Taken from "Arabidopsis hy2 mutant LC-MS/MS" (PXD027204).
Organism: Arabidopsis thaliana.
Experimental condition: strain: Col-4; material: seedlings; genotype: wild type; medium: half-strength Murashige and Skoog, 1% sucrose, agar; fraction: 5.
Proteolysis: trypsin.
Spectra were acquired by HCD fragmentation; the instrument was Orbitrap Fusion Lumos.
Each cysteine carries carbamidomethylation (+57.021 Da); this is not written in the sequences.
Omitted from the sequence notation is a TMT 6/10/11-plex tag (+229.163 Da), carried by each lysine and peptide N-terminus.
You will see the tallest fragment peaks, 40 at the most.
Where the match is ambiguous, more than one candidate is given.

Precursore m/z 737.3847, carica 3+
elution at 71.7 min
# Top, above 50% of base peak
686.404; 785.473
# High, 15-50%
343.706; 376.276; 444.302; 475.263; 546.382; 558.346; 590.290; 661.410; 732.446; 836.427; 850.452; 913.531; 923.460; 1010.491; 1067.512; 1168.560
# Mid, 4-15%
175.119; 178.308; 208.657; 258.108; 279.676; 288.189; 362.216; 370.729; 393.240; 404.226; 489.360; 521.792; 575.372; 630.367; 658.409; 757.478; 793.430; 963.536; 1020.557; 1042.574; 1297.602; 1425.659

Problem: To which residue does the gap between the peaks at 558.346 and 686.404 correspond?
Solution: A residue mass of 128.059, that of glutamine (Q), matches the observed gap of 128.058.

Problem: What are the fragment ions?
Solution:
175.119: y1
404.226: y3
475.263: y4
590.290: y5
836.427: y7
923.460: y8
1010.491: y9
1067.512: y10
1168.560: y11
1297.602: y12
1425.659: y13
444.302: b2
558.346: b3
686.404: b4
785.473: b5
913.531: b6
1042.574: b7
658.409: a4
757.478: a5
258.108: int. QE

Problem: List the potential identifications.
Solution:
1) TINQVQETGSSVFDATQR [firm, 99%]

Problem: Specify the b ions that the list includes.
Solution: b2, b3, b4, b5, b6 and b7.

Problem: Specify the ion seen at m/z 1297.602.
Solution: That's y12 at m/z 1297.602, in other words the last 12 residues (ETGSSVFDATQR), charge 1+.